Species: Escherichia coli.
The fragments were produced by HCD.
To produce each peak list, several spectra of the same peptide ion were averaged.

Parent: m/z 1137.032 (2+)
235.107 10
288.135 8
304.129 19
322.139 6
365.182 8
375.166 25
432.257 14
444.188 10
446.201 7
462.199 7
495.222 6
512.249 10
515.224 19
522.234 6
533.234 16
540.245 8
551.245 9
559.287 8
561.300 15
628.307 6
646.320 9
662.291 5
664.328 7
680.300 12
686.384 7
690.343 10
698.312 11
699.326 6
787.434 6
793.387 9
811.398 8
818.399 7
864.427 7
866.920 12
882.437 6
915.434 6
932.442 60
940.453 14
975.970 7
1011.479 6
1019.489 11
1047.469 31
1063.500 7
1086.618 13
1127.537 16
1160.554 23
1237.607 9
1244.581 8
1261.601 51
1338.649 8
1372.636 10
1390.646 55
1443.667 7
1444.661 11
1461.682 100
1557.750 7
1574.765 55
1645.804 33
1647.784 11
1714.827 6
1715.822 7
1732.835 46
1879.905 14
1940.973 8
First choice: FSSAFSALAETLDN[Deamidated]QEEREK, almost certain, 99%
Modified residues: deamidation on N14; Monoisotopic mass: 2272.0495 Da; Matched intensity: 30%; Taxon: Escherichia coli; Stretches of unproven order: A4-F5, S6-A7, T11-N14, R18-K20
Fragment assignments: 235.107: b2, 304.129: b3-H2O, 322.139: b3, 375.166: b4-H2O, 432.257: y3, 512.249: a5, 522.234: b5-H2O, 540.245: b5, 561.300: y4, 680.300: b7-H2O, 690.343: y5, 698.312: b7, 699.326: b7 M+1, 793.387: b8-H2O, 811.398: b8, 818.399: y6, 864.427: b9-H2O, 882.437: b9, 932.442: y16-NH3(2+), 1011.479: b10, 1063.500: y19(2+), 1244.581: y10-H2O, 1444.661: y12-H2O, 1557.750: y13-H2O, 1715.822: y15-H2O